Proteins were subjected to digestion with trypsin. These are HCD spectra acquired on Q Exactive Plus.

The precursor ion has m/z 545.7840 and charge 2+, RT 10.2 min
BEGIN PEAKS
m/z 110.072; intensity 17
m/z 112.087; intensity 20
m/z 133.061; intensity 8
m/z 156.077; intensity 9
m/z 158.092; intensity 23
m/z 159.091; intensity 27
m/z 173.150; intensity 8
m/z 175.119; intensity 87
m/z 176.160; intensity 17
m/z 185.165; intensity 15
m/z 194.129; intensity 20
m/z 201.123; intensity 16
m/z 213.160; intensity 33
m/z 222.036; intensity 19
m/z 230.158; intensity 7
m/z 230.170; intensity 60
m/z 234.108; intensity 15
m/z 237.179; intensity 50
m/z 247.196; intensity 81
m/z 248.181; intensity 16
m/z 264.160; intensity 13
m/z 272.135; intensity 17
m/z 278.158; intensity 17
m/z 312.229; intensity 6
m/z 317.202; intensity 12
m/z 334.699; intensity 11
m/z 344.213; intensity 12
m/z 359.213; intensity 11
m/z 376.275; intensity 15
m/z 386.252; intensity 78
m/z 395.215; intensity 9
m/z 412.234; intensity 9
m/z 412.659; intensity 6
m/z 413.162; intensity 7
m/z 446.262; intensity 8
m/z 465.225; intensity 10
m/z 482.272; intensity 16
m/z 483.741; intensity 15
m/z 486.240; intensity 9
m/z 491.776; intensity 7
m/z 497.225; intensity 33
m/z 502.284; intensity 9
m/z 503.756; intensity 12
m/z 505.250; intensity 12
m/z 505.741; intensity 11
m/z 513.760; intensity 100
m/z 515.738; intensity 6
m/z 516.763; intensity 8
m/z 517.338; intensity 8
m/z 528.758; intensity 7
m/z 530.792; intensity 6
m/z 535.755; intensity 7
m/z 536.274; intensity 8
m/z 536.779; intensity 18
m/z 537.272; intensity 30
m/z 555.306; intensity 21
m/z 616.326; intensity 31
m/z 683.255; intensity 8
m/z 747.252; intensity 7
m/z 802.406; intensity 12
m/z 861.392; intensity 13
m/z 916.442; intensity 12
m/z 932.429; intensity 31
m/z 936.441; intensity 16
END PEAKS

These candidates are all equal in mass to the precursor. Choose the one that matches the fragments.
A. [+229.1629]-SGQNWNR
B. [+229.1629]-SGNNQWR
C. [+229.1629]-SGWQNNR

Option: A; peptide: [+229.1629]-SGQNWNR. Per candidate, the matched b and y ions number 6 for A, 3 for B and 4 for C.

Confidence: probable
Assignments: Imm-R-17 (112.087) | y1-17 (158.092) | Imm-W (159.091) | y1 (175.119) | cleaved tag (230.170) | y2-17 (272.135) | b1 (317.202) | b3 (502.284) | prec-18^2+ (536.779) | prec-17^2+ (537.272) | b4 (616.326) | b5 (802.406) | b6 (916.442)